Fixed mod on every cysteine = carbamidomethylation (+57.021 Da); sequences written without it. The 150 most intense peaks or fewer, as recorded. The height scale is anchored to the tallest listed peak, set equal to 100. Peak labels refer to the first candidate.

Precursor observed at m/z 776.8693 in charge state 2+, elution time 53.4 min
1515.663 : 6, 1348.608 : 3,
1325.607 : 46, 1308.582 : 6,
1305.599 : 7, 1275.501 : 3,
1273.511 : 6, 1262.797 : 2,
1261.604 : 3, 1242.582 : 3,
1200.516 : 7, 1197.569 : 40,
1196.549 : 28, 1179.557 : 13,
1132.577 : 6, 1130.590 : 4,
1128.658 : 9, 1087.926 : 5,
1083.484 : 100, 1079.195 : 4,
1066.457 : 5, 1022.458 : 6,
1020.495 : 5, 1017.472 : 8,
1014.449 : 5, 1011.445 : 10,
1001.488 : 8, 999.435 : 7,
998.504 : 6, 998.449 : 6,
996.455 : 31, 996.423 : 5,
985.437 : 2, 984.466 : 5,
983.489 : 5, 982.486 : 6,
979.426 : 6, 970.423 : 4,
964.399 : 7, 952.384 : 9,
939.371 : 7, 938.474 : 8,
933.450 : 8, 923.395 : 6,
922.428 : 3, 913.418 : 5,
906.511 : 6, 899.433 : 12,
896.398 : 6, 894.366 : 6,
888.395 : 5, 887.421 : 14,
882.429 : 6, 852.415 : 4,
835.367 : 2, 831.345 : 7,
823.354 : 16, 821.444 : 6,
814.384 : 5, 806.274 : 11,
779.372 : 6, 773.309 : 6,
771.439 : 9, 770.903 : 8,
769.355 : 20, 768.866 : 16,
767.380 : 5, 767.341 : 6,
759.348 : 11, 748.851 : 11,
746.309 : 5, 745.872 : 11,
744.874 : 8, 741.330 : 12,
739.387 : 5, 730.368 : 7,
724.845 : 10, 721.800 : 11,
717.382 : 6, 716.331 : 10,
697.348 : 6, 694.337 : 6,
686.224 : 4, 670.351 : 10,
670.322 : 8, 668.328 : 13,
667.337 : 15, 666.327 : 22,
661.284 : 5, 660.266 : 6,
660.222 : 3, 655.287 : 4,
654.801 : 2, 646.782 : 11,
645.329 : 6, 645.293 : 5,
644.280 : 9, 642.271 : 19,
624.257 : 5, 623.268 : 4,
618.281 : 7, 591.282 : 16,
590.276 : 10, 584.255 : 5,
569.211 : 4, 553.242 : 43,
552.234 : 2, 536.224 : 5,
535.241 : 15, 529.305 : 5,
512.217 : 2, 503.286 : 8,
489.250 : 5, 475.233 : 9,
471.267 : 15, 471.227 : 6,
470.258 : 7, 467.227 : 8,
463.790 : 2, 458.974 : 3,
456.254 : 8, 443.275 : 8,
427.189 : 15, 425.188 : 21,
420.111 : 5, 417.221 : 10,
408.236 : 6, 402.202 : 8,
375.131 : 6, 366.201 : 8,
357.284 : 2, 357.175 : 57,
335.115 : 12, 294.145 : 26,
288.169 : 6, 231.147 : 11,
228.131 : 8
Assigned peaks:
ion	m/z
y2	294.15
y3	425.19
y4	553.24
y5	666.33
y6	767.38
y8	996.46
y9	1083.48
y10	1196.55
y11	1325.61
b2	228.13
b3	357.18
b4	470.26
b8	887.42
y4-NH3	536.22
y8-NH3	979.43
y9-NH3	1066.46
y10-NH3	1179.56
y10-NH3^2	590.28
y11-CH4SO	1261.60
y11-NH3	1308.58
y11-NH3^2	654.80
b6-NH3	655.29
b9-H2O	982.49
b11-NH3	1242.58
b9-H2O iso1	983.49
Peptide: NIELSDNTLQMM(ox)K, probability 0.95; alternatively NIELSDNTLQM(ox)MK, probability 0.05
Mass error: -2.1 ppm | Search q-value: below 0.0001 | Organism: Flavobacterium johnsoniae | Measured neutral mass: 1551.724 Da

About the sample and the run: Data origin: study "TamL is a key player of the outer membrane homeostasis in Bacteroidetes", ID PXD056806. The sample was prepared from Flavobacterium johnsoniae. Experimental condition: medium: CYE medium. Protein digestion was performed with trypsin. Acquisition was done on timsTOF Pro.